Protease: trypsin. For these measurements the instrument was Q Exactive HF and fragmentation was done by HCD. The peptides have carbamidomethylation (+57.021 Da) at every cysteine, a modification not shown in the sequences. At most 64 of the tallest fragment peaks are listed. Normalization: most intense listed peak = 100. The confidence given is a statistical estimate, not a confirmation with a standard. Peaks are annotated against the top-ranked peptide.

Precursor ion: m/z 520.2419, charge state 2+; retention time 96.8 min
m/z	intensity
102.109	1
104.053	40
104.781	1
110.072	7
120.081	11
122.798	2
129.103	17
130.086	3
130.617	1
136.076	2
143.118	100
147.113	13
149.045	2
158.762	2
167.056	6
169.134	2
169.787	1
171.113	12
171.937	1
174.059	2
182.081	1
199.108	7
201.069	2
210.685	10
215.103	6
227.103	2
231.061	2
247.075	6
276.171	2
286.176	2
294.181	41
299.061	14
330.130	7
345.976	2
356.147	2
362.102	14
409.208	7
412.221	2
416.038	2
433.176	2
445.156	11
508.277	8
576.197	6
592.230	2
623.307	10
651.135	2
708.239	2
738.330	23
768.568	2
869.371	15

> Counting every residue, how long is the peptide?
9 residues.

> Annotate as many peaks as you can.
104.053 -> Imm-M, 120.081 -> Imm-F, 129.103 -> y1-H2O, 130.086 -> y1-NH3, 143.118 -> a2, 147.113 -> y1, 171.113 -> b2, 215.103 -> int. DV, 231.061 -> int. DD, 247.075 -> int. MD, 276.171 -> y2-H2O, 294.181 -> y2, 330.130 -> int. DDV, 362.102 -> int. MDD, 409.208 -> y3, 445.156 -> int. DDVD, 508.277 -> y4, 623.307 -> y5, 738.330 -> y6, 869.371 -> y7

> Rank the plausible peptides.
1. GLMDDVDFK	99%

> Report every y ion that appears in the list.
y1, y2, y3, y4, y5, y6 and y7.

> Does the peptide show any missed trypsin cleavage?
The peptide contains none.